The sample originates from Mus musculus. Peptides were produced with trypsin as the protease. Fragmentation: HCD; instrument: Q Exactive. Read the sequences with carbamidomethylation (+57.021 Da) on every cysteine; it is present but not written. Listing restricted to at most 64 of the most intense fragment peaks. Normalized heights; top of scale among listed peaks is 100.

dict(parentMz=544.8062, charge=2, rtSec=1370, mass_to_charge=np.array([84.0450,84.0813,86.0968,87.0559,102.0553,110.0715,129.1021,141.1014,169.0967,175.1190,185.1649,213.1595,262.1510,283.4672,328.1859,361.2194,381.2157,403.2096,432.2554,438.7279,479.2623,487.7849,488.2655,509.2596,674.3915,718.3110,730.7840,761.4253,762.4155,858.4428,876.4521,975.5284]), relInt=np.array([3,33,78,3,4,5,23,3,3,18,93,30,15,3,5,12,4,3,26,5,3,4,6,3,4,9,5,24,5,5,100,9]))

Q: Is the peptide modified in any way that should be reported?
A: Yes, it bears a diglycine remnant of ubiquitin on K5.

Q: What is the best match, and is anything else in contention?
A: LVDSK(gg)AVSR
P(correct): 99%
Close rivals: n/a

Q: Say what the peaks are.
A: 175.1190 y1; 262.1510 y2; 361.2194 y3; 432.2554 y4; 674.3915 y5; 761.4253 y6; 381.2157 y6^2; 876.4521 y7; 438.7279 y7^2; 975.5284 y8; 488.2655 y8^2; 213.1595 b2; 328.1859 b3; 858.4428 y7-H2O; 479.2623 y8-H2O^2; 185.1649 a2; 86.0968 imm L/I

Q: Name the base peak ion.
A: m/z 876.4521 represents y7, namely the last 7 residues (DSKAVSR), charge 1+.

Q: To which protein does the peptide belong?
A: ETS-related transcription factor Elf-1 (Elf1, Q60775), residues 240 to 248.

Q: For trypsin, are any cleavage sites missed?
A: Zero.

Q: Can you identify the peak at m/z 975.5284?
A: The peak at m/z 975.5284 comes from y8, that is, the last 8 residues (VDSKAVSR), charge 1+.